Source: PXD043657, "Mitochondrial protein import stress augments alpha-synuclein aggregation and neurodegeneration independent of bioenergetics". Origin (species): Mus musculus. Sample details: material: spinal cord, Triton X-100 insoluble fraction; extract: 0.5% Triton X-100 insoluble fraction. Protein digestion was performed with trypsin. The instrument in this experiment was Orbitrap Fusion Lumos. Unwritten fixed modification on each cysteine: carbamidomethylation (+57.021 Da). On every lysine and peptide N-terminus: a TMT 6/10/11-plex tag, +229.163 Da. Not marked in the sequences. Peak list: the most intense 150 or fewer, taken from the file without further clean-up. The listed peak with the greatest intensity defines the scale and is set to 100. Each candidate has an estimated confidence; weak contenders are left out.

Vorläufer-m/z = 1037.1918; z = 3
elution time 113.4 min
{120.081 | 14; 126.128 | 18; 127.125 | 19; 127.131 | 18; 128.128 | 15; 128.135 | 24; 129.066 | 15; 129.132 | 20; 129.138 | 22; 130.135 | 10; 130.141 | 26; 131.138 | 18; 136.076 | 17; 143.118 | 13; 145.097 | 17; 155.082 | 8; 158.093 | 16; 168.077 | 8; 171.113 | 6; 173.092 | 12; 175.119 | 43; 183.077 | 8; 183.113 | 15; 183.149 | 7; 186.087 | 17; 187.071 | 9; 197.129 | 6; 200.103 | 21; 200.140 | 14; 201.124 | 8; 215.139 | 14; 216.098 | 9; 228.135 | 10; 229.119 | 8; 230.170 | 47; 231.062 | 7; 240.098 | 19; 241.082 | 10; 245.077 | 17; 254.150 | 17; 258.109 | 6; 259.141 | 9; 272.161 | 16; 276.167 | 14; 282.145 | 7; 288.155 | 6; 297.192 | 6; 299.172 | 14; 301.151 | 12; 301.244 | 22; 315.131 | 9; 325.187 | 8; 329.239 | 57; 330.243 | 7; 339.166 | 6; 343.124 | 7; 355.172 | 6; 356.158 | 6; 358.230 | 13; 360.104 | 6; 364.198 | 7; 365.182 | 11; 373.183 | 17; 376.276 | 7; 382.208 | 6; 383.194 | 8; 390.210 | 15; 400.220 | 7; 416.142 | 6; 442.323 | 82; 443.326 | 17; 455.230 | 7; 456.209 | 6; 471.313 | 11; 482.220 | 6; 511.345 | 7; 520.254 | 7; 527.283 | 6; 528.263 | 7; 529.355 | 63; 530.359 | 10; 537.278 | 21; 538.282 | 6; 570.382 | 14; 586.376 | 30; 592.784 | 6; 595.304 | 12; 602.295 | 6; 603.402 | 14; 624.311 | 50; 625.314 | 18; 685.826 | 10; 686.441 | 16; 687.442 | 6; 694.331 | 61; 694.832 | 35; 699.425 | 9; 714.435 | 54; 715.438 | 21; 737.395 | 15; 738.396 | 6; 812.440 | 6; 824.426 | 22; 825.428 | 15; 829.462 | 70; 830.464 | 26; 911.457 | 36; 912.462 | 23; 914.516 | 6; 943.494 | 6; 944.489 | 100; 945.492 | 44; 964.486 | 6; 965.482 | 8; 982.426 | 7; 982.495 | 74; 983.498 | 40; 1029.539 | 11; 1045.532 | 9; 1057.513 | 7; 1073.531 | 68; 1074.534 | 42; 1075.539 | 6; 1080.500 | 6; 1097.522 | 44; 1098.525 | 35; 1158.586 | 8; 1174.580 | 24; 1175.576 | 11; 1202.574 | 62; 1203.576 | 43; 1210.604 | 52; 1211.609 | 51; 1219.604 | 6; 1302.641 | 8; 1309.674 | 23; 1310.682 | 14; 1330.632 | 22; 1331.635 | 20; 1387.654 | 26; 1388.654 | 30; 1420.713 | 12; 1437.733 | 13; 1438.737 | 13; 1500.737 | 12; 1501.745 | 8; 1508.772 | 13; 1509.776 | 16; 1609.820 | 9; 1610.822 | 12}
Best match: VLSGQDDEEQGLTAQVLDASSLSFNTR
Certainty: 99%
Modifications: only the fixed ones; Chemical formula: C128[13C]4H214N35[15N]O50; Monoisotopic mass: 3108.5414 Da; Share of listed intensity explained: 85%; Cleavages seen: 26 of 26; Measured neutral mass: 3108.554 Da
Peak annotations: 120.081 Imm-F, 126.128 reporter, 127.125 reporter, 127.131 reporter, 128.128 reporter, 128.135 reporter, 129.132 reporter, 129.138 reporter, 130.135 reporter, 130.141 reporter, 131.138 reporter, 143.118 GL-CO internal, 145.097 TA-CO internal, 155.082 TA-H2O internal, 158.093 y1-NH3, 171.113 GL internal, 173.092 TA internal, 175.119 y1, 183.113 LS-H2O internal, 186.087 GQ internal, 187.071 DA internal, 197.129 LT-H2O internal, 200.103 AQ internal, 200.140 QV-CO internal, 201.124 LS internal, 215.139 LT internal, 216.098 NT internal, 228.135 QV internal, 229.119 LD internal, 230.170 whole tag, 231.062 DD internal, 240.098 EQ-H2O internal, 245.077 DE internal, 254.150 GLT-H2O internal, 258.109 EQ internal, 259.141 y2-NH3, 272.161 GLT internal, 276.167 y2, 288.155 SSL internal, 299.172 QGL internal, 301.151 TAQ internal, 301.244 a1, 315.131 EQG internal, 329.239 b1, 330.243 b1 M+1, 360.104 DDE internal, 373.183 y3-NH3, 390.210 y3, 400.220 QGLT internal, 416.142 GQDD internal, 442.323 b2, 443.326 b2 M+1, 511.345 b3-H2O, 520.254 y4-NH3, 529.355 b3, 530.359 b3 M+1, 537.278 y4, 538.282 y4 M+1, 586.376 b4, 624.311 y5, 625.314 y5 M+1, 686.441 a5, 687.442 a5 M+1, 714.435 b5, 715.438 b5 M+1, 737.395 y6, 738.396 y6 M+1, 812.440 b6-NH3, 824.426 y7, 825.428 y7 M+1, 829.462 b6, 830.464 b6 M+1, 911.457 y8, 912.462 y8 M+1, 944.489 b7, 945.492 b7 M+1, 964.486 y9-H2O, 982.495 y9, 983.498 y9 M+1, 1045.532 a8, 1073.531 b8, 1074.534 b8 M+1, 1075.539 b8 M+2, 1080.500 y10-NH3, 1097.522 y10, 1098.525 y10 M+1, 1174.580 a9, 1175.576 a9 M+1, 1202.574 b9, 1203.576 b9 M+1, 1210.604 y11, 1211.609 y11 M+1, 1302.641 a10, 1309.674 y12, 1310.682 y12 M+1, 1330.632 b10, 1331.635 b10 M+1, 1387.654 b11, 1388.654 b11 M+1, 1420.713 y13-NH3, 1437.733 y13, 1438.737 y13 M+1, 1500.737 b12, 1501.745 b12 M+1, 1508.772 y14, 1509.776 y14 M+1, 1609.820 y15, 1610.822 y15 M+1